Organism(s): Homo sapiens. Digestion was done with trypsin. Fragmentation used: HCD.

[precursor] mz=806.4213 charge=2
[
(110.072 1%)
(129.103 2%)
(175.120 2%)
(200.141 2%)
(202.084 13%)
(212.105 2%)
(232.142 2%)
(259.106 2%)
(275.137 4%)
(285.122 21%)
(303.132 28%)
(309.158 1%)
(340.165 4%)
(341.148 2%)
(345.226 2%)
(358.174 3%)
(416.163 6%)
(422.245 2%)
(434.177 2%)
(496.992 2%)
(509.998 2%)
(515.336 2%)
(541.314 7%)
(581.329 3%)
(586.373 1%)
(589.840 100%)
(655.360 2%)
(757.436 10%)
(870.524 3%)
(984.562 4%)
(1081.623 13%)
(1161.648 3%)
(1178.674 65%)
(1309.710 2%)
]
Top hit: SNTMPPNLGNAGLLGR
Chance of being right: 0.99
PTMs: none
Elemental formula: C67H114N22O22S
Calculated mass: 1610.8199 Da
Mass error: +5.1 ppm
Cleavages seen: 12 of 15
From protein: SH3KBP1-binding protein 1 (SHKBP1, Q8TBC3)
Precursor neutral mass: 1610.828 Da
Stretches of unproven order: S1-N2, G9-N10, G12-L13
Assigned peaks:
175.120,y1
202.084,b2
212.105,int(PN)
232.142,y2
275.137,a3
285.122,b3-H2O
303.132,b3
309.158,int(PPN)
345.226,y3
416.163,b4-H2O
422.245,int(PPNL)
434.177,b4
515.336,y5
541.314,y11++
581.329,y12-NH3++
586.373,y6
589.840,y12++
655.360,y13++
757.436,y8
870.524,y9
984.562,y10
1081.623,y11
1161.648,y12-NH3
1178.674,y12
1309.710,y13